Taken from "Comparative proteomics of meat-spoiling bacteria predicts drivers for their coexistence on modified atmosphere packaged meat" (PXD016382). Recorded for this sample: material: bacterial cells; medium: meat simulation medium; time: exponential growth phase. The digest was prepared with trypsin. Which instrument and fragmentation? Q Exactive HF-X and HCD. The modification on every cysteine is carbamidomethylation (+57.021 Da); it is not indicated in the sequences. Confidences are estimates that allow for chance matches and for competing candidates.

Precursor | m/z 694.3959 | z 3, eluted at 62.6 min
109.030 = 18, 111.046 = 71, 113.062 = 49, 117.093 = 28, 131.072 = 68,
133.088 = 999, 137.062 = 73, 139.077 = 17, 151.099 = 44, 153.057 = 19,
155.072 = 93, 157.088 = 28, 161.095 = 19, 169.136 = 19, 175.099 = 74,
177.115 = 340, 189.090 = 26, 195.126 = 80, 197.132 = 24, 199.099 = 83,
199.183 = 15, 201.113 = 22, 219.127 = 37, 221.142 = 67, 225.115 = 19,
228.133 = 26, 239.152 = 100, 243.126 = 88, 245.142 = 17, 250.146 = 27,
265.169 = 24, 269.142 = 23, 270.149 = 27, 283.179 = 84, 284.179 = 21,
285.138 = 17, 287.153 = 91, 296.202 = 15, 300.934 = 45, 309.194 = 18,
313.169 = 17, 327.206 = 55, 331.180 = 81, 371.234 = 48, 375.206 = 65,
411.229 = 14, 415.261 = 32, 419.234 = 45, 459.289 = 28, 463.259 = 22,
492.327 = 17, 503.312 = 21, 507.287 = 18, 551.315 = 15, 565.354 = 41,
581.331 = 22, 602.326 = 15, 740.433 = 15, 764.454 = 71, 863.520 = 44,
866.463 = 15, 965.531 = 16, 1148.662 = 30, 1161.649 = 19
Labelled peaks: 284.179 -> y2 +HK, 565.354 -> y5 +PLA, 283.179 -> y5 2+, 764.454 -> y8 +AGA, 863.520 -> y9 +V, 1148.662 -> y12 +GDI, 740.433 -> y15 2+ +FAI, 189.090 -> b2 +TS, 602.326 -> b6, 270.149 -> b3-H2O, 161.095 -> a2
Peptide candidates:
  TSVSNIFAIGDIVAGAPLAHK, probability 0.90
Calculated monoisotopic mass: 2080.1317 Da
Matched intensity: 11%
From protein: Dihydrolipoyl dehydrogenase (lpdA, A0A1D2LH46)
Position in protein: 304-324
Neutral mass: 2080.166 Da